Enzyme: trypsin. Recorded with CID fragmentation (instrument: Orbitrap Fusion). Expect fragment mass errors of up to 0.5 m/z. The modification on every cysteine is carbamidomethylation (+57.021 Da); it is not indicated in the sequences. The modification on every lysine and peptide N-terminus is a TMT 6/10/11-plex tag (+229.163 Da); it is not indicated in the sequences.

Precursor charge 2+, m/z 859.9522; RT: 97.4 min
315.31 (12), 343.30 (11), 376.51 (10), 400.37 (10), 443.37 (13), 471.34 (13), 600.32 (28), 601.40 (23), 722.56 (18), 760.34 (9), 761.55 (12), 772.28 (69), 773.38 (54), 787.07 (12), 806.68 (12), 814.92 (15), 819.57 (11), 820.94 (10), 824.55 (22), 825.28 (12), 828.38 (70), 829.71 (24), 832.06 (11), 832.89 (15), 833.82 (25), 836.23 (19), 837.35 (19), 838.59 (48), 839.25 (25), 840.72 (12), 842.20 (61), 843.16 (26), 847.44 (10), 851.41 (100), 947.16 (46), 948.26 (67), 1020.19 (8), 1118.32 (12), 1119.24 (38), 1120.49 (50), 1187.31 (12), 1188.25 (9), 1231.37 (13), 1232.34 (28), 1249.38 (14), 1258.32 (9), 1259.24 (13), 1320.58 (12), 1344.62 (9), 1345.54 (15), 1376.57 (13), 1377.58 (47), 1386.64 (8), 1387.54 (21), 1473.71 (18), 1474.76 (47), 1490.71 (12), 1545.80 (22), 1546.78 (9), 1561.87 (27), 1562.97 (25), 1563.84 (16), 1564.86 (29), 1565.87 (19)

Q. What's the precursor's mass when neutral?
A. It is 1717.890 Da, since (m/z − 1.00728) × 2 gives that value.

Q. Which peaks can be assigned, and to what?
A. y8 (947.16); y10 +GD (1119.24); y13 +GAE (1376.57); b1 +L (343.30); b2 +G (400.37); b3 +A (471.34); b4 +E (600.32); b6 +GD (772.28); b9 +CSV (1118.32); b11 +LL (1344.62); b12 +E (1473.71); a1 (315.31); a3 (443.37); b10 or y11-17 (1231.37)

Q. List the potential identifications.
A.
* LGAEGDCSVLLEAR (confidence 0.99)